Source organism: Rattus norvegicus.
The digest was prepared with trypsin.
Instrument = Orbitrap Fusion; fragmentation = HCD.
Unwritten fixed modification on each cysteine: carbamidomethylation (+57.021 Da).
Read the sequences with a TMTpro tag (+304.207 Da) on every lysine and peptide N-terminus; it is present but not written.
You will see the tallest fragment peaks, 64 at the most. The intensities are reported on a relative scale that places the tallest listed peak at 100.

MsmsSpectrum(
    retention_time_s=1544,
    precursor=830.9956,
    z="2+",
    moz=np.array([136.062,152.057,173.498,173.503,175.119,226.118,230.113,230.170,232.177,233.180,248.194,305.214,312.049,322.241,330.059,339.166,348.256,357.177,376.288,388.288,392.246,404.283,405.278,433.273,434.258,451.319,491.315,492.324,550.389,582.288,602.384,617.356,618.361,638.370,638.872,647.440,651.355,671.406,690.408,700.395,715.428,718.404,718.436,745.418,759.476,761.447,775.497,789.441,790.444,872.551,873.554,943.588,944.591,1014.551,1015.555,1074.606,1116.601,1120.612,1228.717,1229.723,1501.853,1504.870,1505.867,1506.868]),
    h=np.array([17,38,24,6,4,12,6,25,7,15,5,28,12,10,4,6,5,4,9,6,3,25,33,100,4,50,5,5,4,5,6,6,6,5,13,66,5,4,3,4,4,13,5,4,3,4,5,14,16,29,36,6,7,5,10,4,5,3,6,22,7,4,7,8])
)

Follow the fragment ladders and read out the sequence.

A neutral mass of 1659.977 Da follows from the precursor at m/z 830.9956 with charge 2+.

y ladder (C-terminus first), start = water + proton (19.018):
y1 451.319: +432.301 = K(+304.21)
y2 550.389: +99.070 = V
y3 647.440: +97.051 = P
y4 775.497: +128.057 = Q
y5 872.551: +97.054 = P
y6 943.588: +71.037 = A
y ion 1228.717: +285.129 = a gap, perhaps E + R, or V + W
From the last y ion to the intact peptide (MH+): 432.27 = Q with the terminal +304.21

b-ion ladder, read starting at the N-terminus, from a single proton (1.007):
b1 433.273: +432.266 = Q with the terminal +304.21
b3 617.356: +184.083 = a gap, perhaps P + S
b4 718.404: +101.048 = T
b5 789.441: +71.037 = A
b7 1014.551: +225.110 = a gap, perhaps P + Q
Whole peptide (MH+, less water) minus the last b ion: 628.42 = an open gap

Combined: Q[184.083]TAPQPVK. These steps give only the mass of each gap.

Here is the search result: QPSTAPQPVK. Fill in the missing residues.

- PS: calculated 184.085, observed 184.083
Calculated mass 1659.981 Da; observed 1659.977 Da.

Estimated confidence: very strong, 99%
Matched peaks:
- 451.319: y1
- 550.389: y2
- 647.440: y3
- 775.497: y4
- 872.551: y5
- 943.588: y6
- 1228.717: y9
- 433.273: b1
- 617.356: b3
- 718.404: b4
- 789.441: b5
- 1014.551: b7
- 700.395: b4-H2O
- 405.278: a1
- 690.408: a4
- 761.447: a5
- 226.118: internal PQ
- 357.177: internal PSTA
- 582.288: internal PSTAPQ
- 305.214: cleaved tag
- 944.591: y6+i